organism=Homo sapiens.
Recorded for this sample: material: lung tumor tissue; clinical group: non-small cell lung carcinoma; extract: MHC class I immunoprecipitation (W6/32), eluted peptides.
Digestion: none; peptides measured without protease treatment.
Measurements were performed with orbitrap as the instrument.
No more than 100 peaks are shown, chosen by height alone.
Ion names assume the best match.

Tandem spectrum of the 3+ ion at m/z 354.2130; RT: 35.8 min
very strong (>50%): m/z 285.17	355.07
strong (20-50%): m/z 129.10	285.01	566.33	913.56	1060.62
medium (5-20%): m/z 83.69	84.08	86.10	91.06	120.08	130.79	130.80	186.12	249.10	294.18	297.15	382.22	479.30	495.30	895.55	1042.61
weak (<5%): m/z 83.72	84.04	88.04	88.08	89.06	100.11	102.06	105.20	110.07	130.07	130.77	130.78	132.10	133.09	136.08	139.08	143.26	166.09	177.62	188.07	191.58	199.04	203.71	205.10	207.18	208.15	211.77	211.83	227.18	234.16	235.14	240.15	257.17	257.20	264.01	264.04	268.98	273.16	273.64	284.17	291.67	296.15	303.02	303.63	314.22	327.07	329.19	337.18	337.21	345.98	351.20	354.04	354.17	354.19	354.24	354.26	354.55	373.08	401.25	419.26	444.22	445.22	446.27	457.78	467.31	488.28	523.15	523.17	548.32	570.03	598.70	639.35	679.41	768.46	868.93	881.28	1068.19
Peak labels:
* 166.09 = y1 +F
* 294.18 = y2 +K
* 479.30 = y4 +GK
* 240.15 = y4++
* 566.33 = y5 +S
* 679.41 = y6 +L
* 285.17 = b3 +RAG
* 382.22 = b4 +P
* 495.30 = b5 +L
* 291.67 = b6++ +S
* 639.35 = b7 +G
* 895.55 = b9 +KK
* 548.32 = y5-H2O
* 257.17 = a3
* 467.31 = a5
* 1060.62 = p
* 186.12 = internal GK
* 257.20 = internal KK
* 273.16 = internal SGK
* 314.22 = internal GKK
* 401.25 = internal SGKK
* 84.08 = immonium K-NH3
* 86.10 = immonium L/I
* 120.08 = immonium F
Suggested sequence: RAGPLSGKKF (firm)
Modifications: none
Molecular formula: C48H81N15O12
Error: -1.6 ppm
Intensity explained: 45%
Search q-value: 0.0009
From protein: Probable ATP-dependent RNA helicase DDX5 (DDX5, P17844)
Position in protein: 25-34
Protein's organism: Homo sapiens
Order not shown by the fragments: R1-G3